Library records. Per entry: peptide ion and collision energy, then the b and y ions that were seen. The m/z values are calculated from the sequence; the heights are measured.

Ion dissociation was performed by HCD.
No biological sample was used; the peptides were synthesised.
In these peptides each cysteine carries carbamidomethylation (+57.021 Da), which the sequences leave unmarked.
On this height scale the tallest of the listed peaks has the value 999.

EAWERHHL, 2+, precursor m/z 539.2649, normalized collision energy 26
- ion at 132.1019, 13 [y1+]
- ion at 201.0870, 50 [b2+]
- ion at 269.1608, 430 [y2+]
- ion at 281.6641, 18 [y4++]
- ion at 387.1663, 31 [b3+]
- ion at 405.1881, 23 [b6++]
- ion at 406.2197, 56 [y3+]
- ion at 439.2250, 300 [y6++]
- ion at 473.7176, 999 [b7++]
- ion at 474.7436, 217 [y7++]
- ion at 562.3209, 148 [y4+]
- ion at 672.3100, 119 [b5+]
- ion at 691.3634, 125 [y5+]
- ion at 809.3689, 632 [b6+]
- ion at 877.4427, 148 [y6+]
- ion at 946.4278, 25 [b7+]
- ion at 948.4799, 14 [y7+]

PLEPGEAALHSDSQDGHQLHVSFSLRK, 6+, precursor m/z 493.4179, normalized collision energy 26
- ion at 147.1128, 220 [y1+]
- ion at 211.1441, 415 [b2+]
- ion at 325.1908, 74 [y8+++]
- ion at 340.1867, 999 [b3+]
- ion at 369.2189, 83 [y6++]
- ion at 418.7531, 115 [y7++]
- ion at 451.2580, 71 [y11+++]
- ion at 470.2651, 206 [y12+++]
- ion at 508.6074, 253 [y13+++]
- ion at 580.3043, 282 [y15+++]
- ion at 623.3035, 228 [b6+]
- ion at 647.6573, 172 [y17+++]
- ion at 650.3984, 169 [y5+]
- ion at 693.3436, 181 [y18+++]
- ion at 737.4304, 251 [y6+]

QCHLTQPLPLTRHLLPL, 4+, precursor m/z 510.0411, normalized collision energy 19
- ion at 132.1019, 6 [y1+]
- ion at 229.1547, 999 [y2+]
- ion at 320.6472, 28 [b5++]
- ion at 342.2387, 40 [y3+]
- ion at 384.6765, 87 [b6++]
- ion at 423.9396, 16 [y11+++]
- ion at 433.2029, 98 [b7++]
- ion at 489.7449, 96 [b8++]
- ion at 500.3083, 18 [y13+++]
- ion at 528.2806, 31 [b13+++]
- ion at 530.3373, 102 [y9++]
- ion at 539.2395, 14 [b4+]
- ion at 565.9752, 193 [b14+++]
- ion at 603.6699, 496 [b15+++]
- ion at 635.4057, 249 [y11++]
- ion at 636.0209, 15 [b16+++]
- ion at 637.0328, 14 [y16+++]
- ion at 640.2872, 26 [b5+]
- ion at 699.4350, 24 [y12++]
- ion at 768.3458, 38 [b6+]
- ion at 791.9172, 35 [b13++]
- ion at 806.5009, 75 [y14++]
- ion at 848.4592, 37 [b14++]
- ion at 978.4825, 19 [b8+]
- ion at 1059.6674, 16 [y9+]

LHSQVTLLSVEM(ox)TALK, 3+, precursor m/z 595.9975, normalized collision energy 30
- ion at 147.1128, 476 [y1+]
- ion at 251.1503, 231 [b2+]
- ion at 260.1969, 112 [y2+]
- ion at 333.6821, 120 [b6++]
- ion at 390.2242, 118 [b7++]
- ion at 447.7337, 67 [y8++]
- ion at 466.2408, 88 [b4+]
- ion at 490.2822, 73 [b9++]
- ion at 565.3093, 264 [b5+]
- ion at 579.3171, 238 [y5+]
- ion at 666.3569, 579 [b6+]
- ion at 677.8554, 275 [b12++]
- ion at 708.3597, 873 [y6+]
- ion at 779.4410, 753 [b7+]
- ion at 807.4280, 397 [y7+]
- ion at 892.5251, 87 [b8+]
- ion at 894.4601, 999 [y8+]
- ion at 1007.5442, 297 [y9+]

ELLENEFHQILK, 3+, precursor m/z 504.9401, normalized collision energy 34
- ion at 147.1128, 999 [y1+]
- ion at 243.1339, 783 [b2+]
- ion at 260.1969, 624 [y2+]
- ion at 319.7029, 140 [y5++]
- ion at 373.2809, 219 [y3+]
- ion at 393.2371, 234 [y6++]
- ion at 457.7584, 110 [y7++]
- ion at 501.3395, 462 [y4+]
- ion at 514.7798, 825 [y8++]
- ion at 579.3011, 753 [y9++]
- ion at 635.8431, 453 [y10++]
- ion at 638.3984, 751 [y5+]
- ion at 692.3852, 17 [y11++]
- ion at 785.4669, 580 [y6+]
- ion at 914.5094, 254 [y7+]
- ion at 1028.5524, 339 [y8+]
- ion at 1157.5950, 89 [y9+]

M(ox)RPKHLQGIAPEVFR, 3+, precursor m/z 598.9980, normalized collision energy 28
- ion at 175.1190, 345 [y1+]
- ion at 304.1438, 64 [b2+]
- ion at 324.1792, 173 [y5++]
- ion at 333.6789, 69 [b5++]
- ion at 359.6978, 69 [y6++]
- ion at 390.2209, 512 [b6++]
- ion at 421.2558, 75 [y3+]
- ion at 454.2502, 382 [b7++]
- ion at 482.7609, 252 [b8++]
- ion at 529.2915, 225 [b4+]
- ion at 539.3029, 503 [b9++]
- ion at 565.3218, 139 [y10++]
- ion at 574.8215, 531 [b10++]
- ion at 633.8513, 226 [y11++]
- ion at 647.3511, 959 [y5+]
- ion at 666.3504, 304 [b5+]
- ion at 687.8692, 65 [b12++]
- ion at 718.3882, 843 [y6+]
- ion at 737.4034, 82 [b13++]
- ion at 779.4345, 156 [b6+]
- ion at 831.4723, 146 [y7+]
- ion at 888.4938, 999 [y8+]
- ion at 1016.5524, 405 [y9+]
- ion at 1129.6365, 100 [y10+]

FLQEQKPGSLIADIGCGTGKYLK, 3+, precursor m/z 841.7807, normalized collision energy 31
- ion at 147.1128, 296 [y1+]
- ion at 260.1969, 130 [y2+]
- ion at 261.1598, 265 [b2+]
- ion at 389.2183, 256 [b3+]
- ion at 423.2602, 161 [y3+]
- ion at 492.2526, 231 [y9++]
- ion at 548.7946, 140 [y10++]
- ion at 564.8060, 170 [b10++]
- ion at 608.3766, 116 [y5+]
- ion at 641.8267, 157 [y12++]
- ion at 646.3195, 199 [b5+]
- ion at 714.3801, 165 [b13++]
- ion at 766.4457, 352 [y7+]
- ion at 875.4638, 225 [y17++]
- ion at 926.4764, 293 [y8+]
- ion at 983.4979, 999 [y9+]
- ion at 1096.5819, 291 [y10+]
- ion at 1132.5726, 203 [b21++]
- ion at 1211.6089, 257 [y11+]
- ion at 1282.6460, 289 [y12+]

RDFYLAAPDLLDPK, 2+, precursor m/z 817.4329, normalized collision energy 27
- ion at 147.1128, 34 [y1+]
- ion at 244.1656, 999 [y2+]
- ion at 272.1353, 19 [b2+]
- ion at 359.1925, 46 [y3+]
- ion at 419.2037, 8 [b3+]
- ion at 419.2163, 8 [b7++]
- ion at 472.2766, 13 [y4+]
- ion at 582.2671, 8 [b4+]
- ion at 585.3607, 62 [y5+]
- ion at 695.3511, 18 [b5+]
- ion at 766.3882, 34 [b6+]
- ion at 797.4404, 42 [y7+]
- ion at 837.4254, 92 [b7+]
- ion at 868.4775, 15 [y8+]
- ion at 939.5146, 7 [y9+]
- ion at 1049.5051, 123 [b9+]
- ion at 1052.5986, 4 [y10+]
- ion at 1162.5891, 30 [b10+]
- ion at 1275.6732, 64 [b11+]
- ion at 1362.7303, 7 [y12+]
- ion at 1390.7002, 693 [b12+]

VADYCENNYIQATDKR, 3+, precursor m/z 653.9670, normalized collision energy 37
- ion at 152.1106, 2 [y2++]
- ion at 171.1128, 291 [b2+]
- ion at 175.1190, 274 [y1+]
- ion at 260.1479, 6 [y4++]
- ion at 286.1397, 233 [b3+]
- ion at 295.6665, 6 [y5++]
- ion at 303.2139, 999 [y2+]
- ion at 359.6957, 6 [y6++]
- ion at 416.2378, 9 [y7++]
- ion at 418.2408, 67 [y3+]
- ion at 449.2031, 11 [b4+]
- ion at 497.7694, 11 [y8++]
- ion at 519.2885, 105 [y4+]
- ion at 554.7909, 10 [y9++]
- ion at 590.3256, 316 [y5+]
- ion at 609.2337, 13 [b5+]
- ion at 611.8124, 22 [y10++]
- ion at 676.3337, 21 [y11++]
- ion at 718.3842, 499 [y6+]
- ion at 738.2763, 10 [b6+]
- ion at 756.3490, 42 [y12++]
- ion at 831.4683, 337 [y7+]
- ion at 837.8807, 14 [y13++]
- ion at 852.3193, 14 [b7+]
- ion at 895.3941, 11 [y14++]
- ion at 930.9127, 9 [y15++]
- ion at 966.3622, 22 [b8+]
- ion at 994.5316, 131 [y8+]
- ion at 1108.5746, 77 [y9+]
- ion at 1129.4255, 8 [b9+]
- ion at 1222.6174, 89 [y10+]
- ion at 1351.6600, 56 [y11+]
- ion at 1511.6907, 14 [y12+]

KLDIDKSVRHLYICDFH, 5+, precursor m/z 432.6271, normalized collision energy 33
- ion at 156.0768, 999 [y1+]
- ion at 209.5897, 3 [y3++]
- ion at 242.1863, 24 [b2+]
- ion at 289.6050, 35 [y4++]
- ion at 303.1452, 276 [y2+]
- ion at 346.1471, 10 [y5++]
- ion at 357.2133, 66 [b3+]
- ion at 398.2314, 54 [b10+++]
- ion at 418.1721, 165 [y3+]
- ion at 435.9261, 102 [b11+++]
- ion at 470.2973, 12 [b4+]
- ion at 490.2805, 46 [b12+++]
- ion at 527.9752, 5 [b13+++]
- ion at 528.3140, 22 [b9++]
- ion at 578.2028, 184 [y4+]
- ion at 585.3243, 29 [b5+]
- ion at 596.8435, 95 [b10++]
- ion at 653.3855, 138 [b11++]
- ion at 691.2868, 21 [y5+]
- ion at 713.4192, 11 [b6+]
- ion at 734.9172, 48 [b12++]
- ion at 1055.6207, 5 [b9+]

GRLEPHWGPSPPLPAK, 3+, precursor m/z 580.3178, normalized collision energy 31
- ion at 147.1128, 782 [y1+]
- ion at 218.1499, 167 [y2+]
- ion at 277.1583, 140 [b5++]
- ion at 315.2027, 844 [y3+]
- ion at 345.6877, 457 [b6++]
- ion at 403.7422, 229 [y8++]
- ion at 438.7274, 278 [b7++]
- ion at 456.2565, 489 [b4+]
- ion at 467.2381, 614 [b8++]
- ion at 553.3093, 181 [b5+]
- ion at 559.2805, 516 [b10++]
- ion at 622.3923, 404 [y6+]
- ion at 642.3484, 232 [y12++]
- ion at 656.3333, 257 [b12++]
- ion at 690.3682, 999 [b6+]
- ion at 712.8753, 537 [b13++]
- ion at 806.4771, 236 [y8+]
- ion at 863.4985, 580 [y9+]
- ion at 876.4475, 149 [b7+]
- ion at 933.4689, 138 [b8+]
- ion at 1049.5779, 168 [y10+]